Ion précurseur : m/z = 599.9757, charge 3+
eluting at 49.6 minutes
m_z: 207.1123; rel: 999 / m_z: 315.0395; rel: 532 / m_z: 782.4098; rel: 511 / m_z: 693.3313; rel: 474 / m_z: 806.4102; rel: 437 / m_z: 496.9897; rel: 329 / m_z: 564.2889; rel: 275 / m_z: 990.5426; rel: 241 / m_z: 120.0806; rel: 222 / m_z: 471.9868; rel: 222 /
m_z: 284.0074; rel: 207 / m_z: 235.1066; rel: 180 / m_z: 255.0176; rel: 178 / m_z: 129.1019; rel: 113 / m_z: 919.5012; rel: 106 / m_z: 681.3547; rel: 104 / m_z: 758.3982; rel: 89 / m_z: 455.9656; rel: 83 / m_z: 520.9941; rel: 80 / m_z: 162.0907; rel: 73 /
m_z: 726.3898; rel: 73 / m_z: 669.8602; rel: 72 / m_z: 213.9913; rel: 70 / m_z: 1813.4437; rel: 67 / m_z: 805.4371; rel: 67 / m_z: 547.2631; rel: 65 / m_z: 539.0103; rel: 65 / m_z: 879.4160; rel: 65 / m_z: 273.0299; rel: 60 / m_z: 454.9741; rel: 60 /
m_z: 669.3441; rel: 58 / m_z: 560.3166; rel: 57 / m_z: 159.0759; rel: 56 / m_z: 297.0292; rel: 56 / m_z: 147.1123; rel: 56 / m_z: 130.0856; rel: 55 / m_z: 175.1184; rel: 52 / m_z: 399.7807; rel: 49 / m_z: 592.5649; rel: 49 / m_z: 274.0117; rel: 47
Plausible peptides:
#1 SFTTNEKAILEQNFR (near certain)
Mods: none
Formula: C79H124N22O26
Theoretical neutral mass: 1796.9057 Da
Intensity explained: 56%
Bonds covered: 8 of 14
Observed mass: 1796.905 Da
Order taken from the database: S1-F2, N5-K7, Q12-F14
Peak identities:
* 120.08 = Imm-F
* 175.12 = y1
* 207.11 = a2
* 235.11 = b2
* 547.26 = y4-NH3
* 564.29 = y4
* 681.35 = y11^2+
* 693.33 = y5
* 782.41 = y13^2+
* 806.41 = y6
* 879.42 = b8
* 919.50 = y7
* 990.54 = y8

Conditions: Sampled organism(s): Homo sapiens. Protein cleavage by trypsin. Peptides were fragmented with HCD.